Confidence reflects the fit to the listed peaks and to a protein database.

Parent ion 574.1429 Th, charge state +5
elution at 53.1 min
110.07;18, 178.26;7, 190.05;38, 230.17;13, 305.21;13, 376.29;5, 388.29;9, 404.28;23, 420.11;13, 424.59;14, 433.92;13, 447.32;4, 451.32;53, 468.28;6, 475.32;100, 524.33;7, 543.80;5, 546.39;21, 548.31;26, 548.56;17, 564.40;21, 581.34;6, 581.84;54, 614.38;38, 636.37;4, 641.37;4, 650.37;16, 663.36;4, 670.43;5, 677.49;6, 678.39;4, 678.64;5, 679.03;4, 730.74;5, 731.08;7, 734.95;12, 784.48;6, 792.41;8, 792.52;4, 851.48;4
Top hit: [TMTpro]-YFK[TMTpro]DHVEK[TMTpro]DDIIK[TMTpro]
Match probability: 0.99
Competing matches: none
Modifications: a TMTpro tag on the N-terminus, a TMTpro tag on K3, a TMTpro tag on K8 and a TMTpro tag on K13 | Precursor mass error: +1.2 ppm | Bonds covered: 10 of 12 | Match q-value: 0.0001 | Protein: Kelch-like protein 41 (Klhl41, A2AUC9) | Residues: 231-243 | Taxon: Mus musculus | Precursor neutral mass: 2865.678 Da | Residues whose order the peaks leave open: F2-K3, K8-D9
Labelled peaks: y_1 +K[TMTpro] (451.32) | y_2 +I (564.40) | y_3 +I (677.49) | y_4 +D (792.52) | y_6^2 +K[TMTpro]D (670.43) | y_7^2 +E (734.95) | y_8^2 +V (784.48) | b_1 +[TMTpro]-Y (468.28) | b_3^2 +FK[TMTpro] (524.33) | b_4^2 +D (581.84) | b_5^2 +H (650.37) | b_5^3 (433.92) | b_10^3 (730.74) | y_2-H2O (546.39) | b_5-H2O^2 (641.37) | internal-K[TMTpro]DD (663.36) | internal-EK[TMTpro]DD (792.41) | imm. H (110.07) | tag ion (305.21) | b_10^3 13C (731.08)

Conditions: This one is from Mus musculus. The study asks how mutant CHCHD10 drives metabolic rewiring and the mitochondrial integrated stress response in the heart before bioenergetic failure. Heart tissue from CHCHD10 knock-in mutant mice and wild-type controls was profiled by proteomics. Recorded for this sample: material: heart. The peptides come from proteins digested with trypsin. Note that the data were acquired on Orbitrap Fusion Lumos with HCD fragmentation.